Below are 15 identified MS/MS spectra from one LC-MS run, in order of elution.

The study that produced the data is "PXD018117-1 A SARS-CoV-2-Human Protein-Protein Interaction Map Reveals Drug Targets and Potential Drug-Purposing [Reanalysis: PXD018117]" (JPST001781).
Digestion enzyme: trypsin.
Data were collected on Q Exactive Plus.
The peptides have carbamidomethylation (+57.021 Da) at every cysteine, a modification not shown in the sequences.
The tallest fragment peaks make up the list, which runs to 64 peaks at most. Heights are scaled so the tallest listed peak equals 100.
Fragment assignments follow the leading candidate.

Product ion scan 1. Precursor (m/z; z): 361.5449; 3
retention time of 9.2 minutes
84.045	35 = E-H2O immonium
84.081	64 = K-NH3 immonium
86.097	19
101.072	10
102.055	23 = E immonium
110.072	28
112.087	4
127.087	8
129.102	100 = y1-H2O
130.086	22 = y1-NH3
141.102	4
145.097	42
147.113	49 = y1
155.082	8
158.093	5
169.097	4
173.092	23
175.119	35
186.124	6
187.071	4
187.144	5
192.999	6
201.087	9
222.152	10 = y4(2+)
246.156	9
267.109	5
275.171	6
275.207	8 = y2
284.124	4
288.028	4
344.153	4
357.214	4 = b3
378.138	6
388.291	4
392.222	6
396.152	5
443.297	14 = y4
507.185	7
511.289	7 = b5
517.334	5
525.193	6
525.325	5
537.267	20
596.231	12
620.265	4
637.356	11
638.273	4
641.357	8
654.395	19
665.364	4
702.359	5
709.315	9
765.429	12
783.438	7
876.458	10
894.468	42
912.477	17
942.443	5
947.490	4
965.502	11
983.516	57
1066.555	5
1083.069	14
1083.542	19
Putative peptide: KVEPGEPAKK (strong)
Precursor mass error: -0.3 ppm | Share of listed intensity explained: 36% | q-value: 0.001 | Residues whose order the peaks leave open: K1-E3, P4-G5, P7-A8

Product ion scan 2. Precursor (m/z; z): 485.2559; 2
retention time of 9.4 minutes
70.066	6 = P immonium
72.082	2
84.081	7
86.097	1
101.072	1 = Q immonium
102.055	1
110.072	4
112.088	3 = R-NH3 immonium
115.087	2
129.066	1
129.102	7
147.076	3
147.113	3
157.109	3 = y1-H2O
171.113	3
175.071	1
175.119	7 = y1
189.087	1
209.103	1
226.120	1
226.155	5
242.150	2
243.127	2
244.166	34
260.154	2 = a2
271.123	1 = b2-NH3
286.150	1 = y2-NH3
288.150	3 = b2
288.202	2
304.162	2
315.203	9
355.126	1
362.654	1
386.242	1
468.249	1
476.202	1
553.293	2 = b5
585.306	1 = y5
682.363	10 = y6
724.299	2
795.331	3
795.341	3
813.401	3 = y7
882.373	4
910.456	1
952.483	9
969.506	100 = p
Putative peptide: RMPPANQR (strong)
Precursor mass error: -0.2 ppm | Share of listed intensity explained: 54% | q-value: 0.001 | Residues whose order the peaks leave open: P4-A5, N6-Q7

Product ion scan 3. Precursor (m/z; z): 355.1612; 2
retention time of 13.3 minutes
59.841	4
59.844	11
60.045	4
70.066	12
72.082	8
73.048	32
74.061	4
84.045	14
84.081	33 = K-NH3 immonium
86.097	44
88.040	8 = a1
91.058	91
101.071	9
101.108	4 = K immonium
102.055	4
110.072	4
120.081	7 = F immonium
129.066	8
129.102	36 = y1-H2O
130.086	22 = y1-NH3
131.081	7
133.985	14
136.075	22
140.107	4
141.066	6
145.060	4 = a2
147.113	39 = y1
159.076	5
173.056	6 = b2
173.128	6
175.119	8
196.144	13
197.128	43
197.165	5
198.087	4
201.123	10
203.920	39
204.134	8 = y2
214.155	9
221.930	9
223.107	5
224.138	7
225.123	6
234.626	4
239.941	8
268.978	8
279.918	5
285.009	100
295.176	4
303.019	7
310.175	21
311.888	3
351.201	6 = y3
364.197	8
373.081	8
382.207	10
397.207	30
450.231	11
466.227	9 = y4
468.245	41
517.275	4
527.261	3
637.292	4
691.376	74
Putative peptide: DGADFGK (strong)
Precursor mass error: -0.0 ppm | Share of listed intensity explained: 18% | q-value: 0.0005 | Residues whose order the peaks leave open: D1-G2

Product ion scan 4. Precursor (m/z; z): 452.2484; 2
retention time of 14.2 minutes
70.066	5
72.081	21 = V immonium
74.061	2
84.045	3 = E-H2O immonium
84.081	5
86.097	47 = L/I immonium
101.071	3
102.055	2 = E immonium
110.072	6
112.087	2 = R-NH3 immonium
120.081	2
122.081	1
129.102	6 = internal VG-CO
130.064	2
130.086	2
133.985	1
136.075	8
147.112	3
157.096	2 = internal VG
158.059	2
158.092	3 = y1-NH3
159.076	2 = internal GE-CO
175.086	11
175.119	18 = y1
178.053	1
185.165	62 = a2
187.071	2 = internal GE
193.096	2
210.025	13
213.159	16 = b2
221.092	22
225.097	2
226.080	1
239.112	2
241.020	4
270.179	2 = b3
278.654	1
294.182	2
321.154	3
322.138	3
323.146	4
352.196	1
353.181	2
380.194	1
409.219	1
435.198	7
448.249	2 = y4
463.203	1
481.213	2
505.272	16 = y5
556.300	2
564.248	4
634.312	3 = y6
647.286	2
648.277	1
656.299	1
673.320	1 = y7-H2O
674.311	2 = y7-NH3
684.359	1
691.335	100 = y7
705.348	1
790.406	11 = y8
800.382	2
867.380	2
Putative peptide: LVGEGSSVR (very strong)
Precursor mass error: +0.1 ppm | Share of listed intensity explained: 69% | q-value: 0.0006 | Residues whose order the peaks leave open: S6-V8

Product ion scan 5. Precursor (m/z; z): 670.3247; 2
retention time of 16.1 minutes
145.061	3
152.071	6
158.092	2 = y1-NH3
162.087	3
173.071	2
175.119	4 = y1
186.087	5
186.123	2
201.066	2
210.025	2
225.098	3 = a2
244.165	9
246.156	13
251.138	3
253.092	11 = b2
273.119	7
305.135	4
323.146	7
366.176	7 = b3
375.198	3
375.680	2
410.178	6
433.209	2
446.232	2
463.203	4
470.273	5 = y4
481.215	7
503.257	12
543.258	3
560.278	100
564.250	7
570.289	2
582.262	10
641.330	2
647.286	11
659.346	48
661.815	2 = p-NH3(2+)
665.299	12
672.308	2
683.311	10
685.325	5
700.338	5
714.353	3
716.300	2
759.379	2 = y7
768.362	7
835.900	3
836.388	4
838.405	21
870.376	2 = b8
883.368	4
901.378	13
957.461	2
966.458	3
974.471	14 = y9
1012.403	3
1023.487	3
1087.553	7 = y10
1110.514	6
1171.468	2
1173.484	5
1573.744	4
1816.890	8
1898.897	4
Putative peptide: DHISQTGMPPTR (strong)
Precursor mass error: -0.1 ppm | Share of listed intensity explained: 12% | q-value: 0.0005 | Residues whose order the peaks leave open: D1-H2, S4-Q5, T6-M8, P9-T11

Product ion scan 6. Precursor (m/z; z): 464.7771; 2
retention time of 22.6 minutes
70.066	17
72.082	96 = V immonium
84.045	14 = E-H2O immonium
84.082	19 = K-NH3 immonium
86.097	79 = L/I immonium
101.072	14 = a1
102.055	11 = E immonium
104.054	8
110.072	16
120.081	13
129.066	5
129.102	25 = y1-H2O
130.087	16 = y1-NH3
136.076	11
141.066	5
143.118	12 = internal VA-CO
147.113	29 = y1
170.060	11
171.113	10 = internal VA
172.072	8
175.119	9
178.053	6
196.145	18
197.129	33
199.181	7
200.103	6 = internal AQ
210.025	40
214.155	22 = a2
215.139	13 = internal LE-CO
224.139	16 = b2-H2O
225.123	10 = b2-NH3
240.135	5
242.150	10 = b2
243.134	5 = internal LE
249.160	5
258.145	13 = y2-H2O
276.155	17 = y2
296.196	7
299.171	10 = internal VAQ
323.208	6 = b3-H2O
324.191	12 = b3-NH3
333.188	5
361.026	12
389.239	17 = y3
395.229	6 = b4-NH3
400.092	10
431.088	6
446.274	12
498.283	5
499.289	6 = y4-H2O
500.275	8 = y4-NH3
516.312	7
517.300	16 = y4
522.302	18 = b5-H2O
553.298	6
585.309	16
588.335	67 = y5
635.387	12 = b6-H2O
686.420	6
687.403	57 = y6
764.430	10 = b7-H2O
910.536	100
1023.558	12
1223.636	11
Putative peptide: QLVAQLEK (very strong)
Precursor mass error: +0.8 ppm | Share of listed intensity explained: 61% | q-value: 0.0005 | Residues whose order the peaks leave open: Q1-L2

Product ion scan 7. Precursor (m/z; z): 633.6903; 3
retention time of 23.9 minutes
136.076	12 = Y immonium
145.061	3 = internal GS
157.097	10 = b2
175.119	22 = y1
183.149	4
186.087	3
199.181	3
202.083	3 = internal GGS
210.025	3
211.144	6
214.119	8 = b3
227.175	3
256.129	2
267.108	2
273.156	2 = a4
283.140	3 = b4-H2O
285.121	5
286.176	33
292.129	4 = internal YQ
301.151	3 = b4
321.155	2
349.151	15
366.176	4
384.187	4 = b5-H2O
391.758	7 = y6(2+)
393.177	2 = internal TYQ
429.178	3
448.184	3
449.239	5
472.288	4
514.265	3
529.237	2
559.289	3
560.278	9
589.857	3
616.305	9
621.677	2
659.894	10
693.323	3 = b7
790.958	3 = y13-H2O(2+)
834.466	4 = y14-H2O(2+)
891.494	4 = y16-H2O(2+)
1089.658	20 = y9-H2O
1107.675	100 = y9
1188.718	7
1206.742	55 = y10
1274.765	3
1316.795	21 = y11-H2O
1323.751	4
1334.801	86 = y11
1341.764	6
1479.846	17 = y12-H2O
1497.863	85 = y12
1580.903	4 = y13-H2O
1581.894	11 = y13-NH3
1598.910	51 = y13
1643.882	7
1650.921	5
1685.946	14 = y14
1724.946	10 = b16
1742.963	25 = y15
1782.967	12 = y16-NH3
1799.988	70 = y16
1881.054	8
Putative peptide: VGGSTYQVPVEVRPVRR (very strong)
Precursor mass error: +0.2 ppm | Share of listed intensity explained: 79% | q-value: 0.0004 | Residues whose order the peaks leave open: P9-E11, V12-R16

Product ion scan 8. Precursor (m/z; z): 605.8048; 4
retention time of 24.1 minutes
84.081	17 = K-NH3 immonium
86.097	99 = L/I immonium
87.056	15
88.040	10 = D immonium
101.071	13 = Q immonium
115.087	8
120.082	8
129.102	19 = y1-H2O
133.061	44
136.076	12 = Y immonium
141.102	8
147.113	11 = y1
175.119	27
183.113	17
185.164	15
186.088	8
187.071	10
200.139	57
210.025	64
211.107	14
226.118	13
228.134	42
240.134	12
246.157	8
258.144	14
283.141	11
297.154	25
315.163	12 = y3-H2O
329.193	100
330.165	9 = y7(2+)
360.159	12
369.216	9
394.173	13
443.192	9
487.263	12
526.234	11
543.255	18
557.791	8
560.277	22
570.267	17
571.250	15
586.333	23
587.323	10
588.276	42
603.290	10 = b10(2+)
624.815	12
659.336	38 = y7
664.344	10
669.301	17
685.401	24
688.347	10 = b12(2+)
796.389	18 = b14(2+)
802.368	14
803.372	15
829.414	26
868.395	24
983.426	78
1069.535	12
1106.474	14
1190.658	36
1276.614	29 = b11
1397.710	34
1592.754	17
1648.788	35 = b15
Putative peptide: RAQRPTATYCAVTDGIPAASEGK (strong)
Precursor mass error: -0.5 ppm | Share of listed intensity explained: 24% | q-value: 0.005 | Residues whose order the peaks leave open: R1-C10, T13-D14, P17-G22

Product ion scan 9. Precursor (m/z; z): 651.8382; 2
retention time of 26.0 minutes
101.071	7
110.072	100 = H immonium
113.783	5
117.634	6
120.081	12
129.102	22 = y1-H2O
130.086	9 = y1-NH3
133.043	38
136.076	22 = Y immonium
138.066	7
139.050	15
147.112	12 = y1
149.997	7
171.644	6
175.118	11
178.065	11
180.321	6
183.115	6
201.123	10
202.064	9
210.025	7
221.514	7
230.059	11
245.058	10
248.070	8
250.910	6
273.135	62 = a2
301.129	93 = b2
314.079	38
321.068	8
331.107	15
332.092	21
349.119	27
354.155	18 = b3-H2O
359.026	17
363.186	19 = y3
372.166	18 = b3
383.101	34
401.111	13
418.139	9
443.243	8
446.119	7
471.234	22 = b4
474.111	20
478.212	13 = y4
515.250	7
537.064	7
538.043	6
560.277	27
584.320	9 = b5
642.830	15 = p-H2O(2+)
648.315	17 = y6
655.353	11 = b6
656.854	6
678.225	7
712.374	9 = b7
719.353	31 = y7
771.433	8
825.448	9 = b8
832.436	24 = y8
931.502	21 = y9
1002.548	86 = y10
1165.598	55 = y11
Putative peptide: HYAVLAGIDSEK (very strong)
Precursor mass error: +0.2 ppm | Share of listed intensity explained: 59% | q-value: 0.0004 | Residues whose order the peaks leave open: S10-E11

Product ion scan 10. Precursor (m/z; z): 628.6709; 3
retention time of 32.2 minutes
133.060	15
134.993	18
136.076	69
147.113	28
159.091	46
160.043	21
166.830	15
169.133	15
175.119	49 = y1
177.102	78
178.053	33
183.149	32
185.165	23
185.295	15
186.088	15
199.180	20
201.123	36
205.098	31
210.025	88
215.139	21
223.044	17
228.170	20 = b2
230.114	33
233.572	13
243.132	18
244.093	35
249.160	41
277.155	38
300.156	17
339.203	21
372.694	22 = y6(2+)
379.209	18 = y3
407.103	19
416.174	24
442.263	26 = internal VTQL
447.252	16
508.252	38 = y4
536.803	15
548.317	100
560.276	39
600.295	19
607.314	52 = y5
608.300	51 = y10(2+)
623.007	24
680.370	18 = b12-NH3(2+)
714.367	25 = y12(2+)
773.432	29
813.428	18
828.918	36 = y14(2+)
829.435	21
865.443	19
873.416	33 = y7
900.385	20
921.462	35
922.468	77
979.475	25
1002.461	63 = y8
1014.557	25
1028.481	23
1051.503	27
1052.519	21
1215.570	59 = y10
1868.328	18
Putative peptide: KVTQLVNVEEHVEGFR (very strong)
Precursor mass error: +0.4 ppm | Share of listed intensity explained: 26% | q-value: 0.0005 | Residues whose order the peaks leave open: K1-V2, T3-Q4, L5-V6, N7-V8, G14-F15

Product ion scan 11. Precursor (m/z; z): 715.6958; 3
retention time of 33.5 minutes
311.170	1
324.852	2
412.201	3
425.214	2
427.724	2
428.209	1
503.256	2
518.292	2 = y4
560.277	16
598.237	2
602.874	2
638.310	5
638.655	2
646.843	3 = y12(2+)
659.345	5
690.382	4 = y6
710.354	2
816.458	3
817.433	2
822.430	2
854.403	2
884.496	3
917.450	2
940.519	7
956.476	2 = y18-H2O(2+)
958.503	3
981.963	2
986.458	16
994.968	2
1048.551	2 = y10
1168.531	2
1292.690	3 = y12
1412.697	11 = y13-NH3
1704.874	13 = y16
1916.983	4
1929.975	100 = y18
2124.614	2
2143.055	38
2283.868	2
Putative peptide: TNPQFAGHPFGTTVTAETLR (strong)
Precursor mass error: +0.2 ppm | Share of listed intensity explained: 50% | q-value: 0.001 | Residues whose order the peaks leave open: T1-N2, P3-Q4, F5-H8, P9-F10, G11-V14, T15-A16, E17-R20

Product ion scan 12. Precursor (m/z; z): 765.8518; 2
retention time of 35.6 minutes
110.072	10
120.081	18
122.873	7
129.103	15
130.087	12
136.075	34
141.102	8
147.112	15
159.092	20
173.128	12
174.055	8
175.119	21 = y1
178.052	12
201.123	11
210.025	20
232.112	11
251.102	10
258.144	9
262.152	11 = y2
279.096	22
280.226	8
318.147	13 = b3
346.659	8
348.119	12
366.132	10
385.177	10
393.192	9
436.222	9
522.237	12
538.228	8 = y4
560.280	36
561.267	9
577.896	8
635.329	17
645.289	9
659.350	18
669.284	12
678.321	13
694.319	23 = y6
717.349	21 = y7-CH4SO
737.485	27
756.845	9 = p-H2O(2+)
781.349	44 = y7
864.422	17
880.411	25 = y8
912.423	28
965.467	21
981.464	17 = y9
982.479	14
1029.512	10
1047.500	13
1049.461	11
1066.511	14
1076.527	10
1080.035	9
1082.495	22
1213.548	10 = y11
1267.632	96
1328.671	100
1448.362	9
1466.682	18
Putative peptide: LGM(+15.99)MTTVSGVEM(+15.99)SR (strong); else LGM(+15.99)M(+15.99)TTVSGVEMSR (very weak)
Too few site-determining ions to place the modification firmly.
Precursor mass error: +0.2 ppm | Share of listed intensity explained: 19% | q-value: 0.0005 | Residues whose order the peaks leave open: L1-M3, M4-T5, G9-V10, E11-M12

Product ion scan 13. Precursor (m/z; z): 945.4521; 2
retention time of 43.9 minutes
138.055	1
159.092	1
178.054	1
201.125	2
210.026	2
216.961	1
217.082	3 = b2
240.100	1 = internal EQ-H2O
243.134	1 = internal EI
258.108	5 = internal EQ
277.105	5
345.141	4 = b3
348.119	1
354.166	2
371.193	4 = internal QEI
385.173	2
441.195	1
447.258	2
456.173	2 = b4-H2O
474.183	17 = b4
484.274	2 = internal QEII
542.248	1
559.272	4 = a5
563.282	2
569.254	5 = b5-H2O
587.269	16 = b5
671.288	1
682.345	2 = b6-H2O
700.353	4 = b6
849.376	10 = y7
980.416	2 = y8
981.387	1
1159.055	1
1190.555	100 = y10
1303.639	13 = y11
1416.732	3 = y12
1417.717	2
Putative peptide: SEQEIIPLMPTEEMSR (strong)
Precursor mass error: -0.7 ppm | Share of listed intensity explained: 87% | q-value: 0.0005 | Residues whose order the peaks leave open: S1-E2, P7-L8, P10-R16

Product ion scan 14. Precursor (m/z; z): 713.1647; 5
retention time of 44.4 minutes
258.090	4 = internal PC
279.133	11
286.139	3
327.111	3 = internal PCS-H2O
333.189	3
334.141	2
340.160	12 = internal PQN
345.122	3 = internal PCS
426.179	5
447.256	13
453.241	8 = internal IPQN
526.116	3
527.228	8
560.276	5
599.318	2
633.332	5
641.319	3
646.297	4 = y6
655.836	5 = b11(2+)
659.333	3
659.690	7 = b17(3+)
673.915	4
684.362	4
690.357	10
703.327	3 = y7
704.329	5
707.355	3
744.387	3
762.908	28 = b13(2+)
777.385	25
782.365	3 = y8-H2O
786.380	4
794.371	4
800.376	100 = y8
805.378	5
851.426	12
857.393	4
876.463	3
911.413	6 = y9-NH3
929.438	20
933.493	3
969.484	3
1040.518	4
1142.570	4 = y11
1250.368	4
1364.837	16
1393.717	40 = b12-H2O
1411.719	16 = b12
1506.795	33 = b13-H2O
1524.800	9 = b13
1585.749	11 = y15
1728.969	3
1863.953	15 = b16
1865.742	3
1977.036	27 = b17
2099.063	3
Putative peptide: KLGQHAHPFFFTIPQNLPCSVTLQPGPEDTGK (strong)
Precursor mass error: -0.1 ppm | Share of listed intensity explained: 62% | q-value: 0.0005 | Residues whose order the peaks leave open: K1-F11, P14-N16, P18-V21, T22-Q24, P27-K32

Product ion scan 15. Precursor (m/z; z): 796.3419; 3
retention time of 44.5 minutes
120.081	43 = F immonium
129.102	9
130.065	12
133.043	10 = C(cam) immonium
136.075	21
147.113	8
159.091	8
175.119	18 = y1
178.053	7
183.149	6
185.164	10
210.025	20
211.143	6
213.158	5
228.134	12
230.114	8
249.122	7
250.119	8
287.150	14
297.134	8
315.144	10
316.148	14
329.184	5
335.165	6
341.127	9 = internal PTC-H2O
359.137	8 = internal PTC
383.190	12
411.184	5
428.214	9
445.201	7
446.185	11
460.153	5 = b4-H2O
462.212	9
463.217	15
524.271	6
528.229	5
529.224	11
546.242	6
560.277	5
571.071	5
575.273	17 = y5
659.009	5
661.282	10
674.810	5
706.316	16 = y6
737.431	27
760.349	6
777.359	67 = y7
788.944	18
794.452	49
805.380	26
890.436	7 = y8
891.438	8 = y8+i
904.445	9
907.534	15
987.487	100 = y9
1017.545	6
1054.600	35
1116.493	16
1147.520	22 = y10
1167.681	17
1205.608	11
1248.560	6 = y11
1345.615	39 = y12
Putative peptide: ENSM(+15.99)ACVSFPTCPLAMAEAER (strong)
Precursor mass error: -1.0 ppm | Share of listed intensity explained: 40% | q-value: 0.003 | Residues whose order the peaks leave open: E1-F9, A17-E20